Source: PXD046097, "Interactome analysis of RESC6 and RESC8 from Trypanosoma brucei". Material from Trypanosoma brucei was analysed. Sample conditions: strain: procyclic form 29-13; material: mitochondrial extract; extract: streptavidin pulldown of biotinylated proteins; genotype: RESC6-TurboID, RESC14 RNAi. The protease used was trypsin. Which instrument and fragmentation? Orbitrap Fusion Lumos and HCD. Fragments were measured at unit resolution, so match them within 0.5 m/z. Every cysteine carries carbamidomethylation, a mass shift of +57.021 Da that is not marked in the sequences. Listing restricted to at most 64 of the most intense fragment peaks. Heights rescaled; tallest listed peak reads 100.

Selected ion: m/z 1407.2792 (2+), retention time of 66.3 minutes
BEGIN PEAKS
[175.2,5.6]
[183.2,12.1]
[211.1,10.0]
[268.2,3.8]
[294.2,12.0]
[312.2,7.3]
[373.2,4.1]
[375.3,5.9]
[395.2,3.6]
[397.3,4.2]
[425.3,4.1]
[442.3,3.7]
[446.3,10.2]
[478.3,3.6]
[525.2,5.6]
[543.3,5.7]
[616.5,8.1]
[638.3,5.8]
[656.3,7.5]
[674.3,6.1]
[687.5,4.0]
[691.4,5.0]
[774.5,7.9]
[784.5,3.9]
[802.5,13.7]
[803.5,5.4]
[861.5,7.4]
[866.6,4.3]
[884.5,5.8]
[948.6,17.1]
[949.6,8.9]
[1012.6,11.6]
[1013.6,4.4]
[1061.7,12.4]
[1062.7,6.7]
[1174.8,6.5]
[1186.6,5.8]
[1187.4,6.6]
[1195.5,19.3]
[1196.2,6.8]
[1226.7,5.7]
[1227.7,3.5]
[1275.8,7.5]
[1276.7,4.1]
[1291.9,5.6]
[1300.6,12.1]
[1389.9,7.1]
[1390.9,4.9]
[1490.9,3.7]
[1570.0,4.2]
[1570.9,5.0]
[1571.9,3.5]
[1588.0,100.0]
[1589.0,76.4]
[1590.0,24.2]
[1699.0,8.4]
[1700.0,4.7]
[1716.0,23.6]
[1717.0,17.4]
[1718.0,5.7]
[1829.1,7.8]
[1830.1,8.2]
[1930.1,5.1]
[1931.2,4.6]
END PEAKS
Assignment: LTPLPSTSSTLQPTNTLLSSSAGIASLR (prob. 0.99)
Modifications: none
Error: +9.1 ppm
Explained intensity: 74%
Bonds covered: 20 of 27
Species: Trypanosoma brucei
Observed mass: 2812.544 Da
Residues whose order the peaks leave open: L1-T2, P5-S9, G23-I24, S26-L27
Annotated peaks:
175.2: y1
294.2: b3-H2O
312.2: b3
375.3: y3
397.3: a4
425.3: b4
446.3: y4
616.5: y6
687.5: y7
774.5: y8
861.5: y9
866.6: b9-H2O
884.5: b9
948.6: y10
949.6: y10 iso1
1061.7: y11
1062.7: y11 iso1
1174.8: y12
1195.5: y24++
1226.7: b12
1227.7: b12 iso1
1275.8: y13
1276.7: y13 iso1
1300.6: y26++
1389.9: y14
1390.9: y14 iso1
1490.9: y15
1570.0: y16-H2O
1570.9: y16-NH3
1571.9: y16-NH3 iso1
1588.0: y16
1589.0: y16 iso1
1699.0: y17-NH3
1700.0: y17-NH3 iso1
1716.0: y17
1717.0: y17 iso1
1829.1: y18
1830.1: y18 iso1
1930.1: y19
1931.2: y19 iso1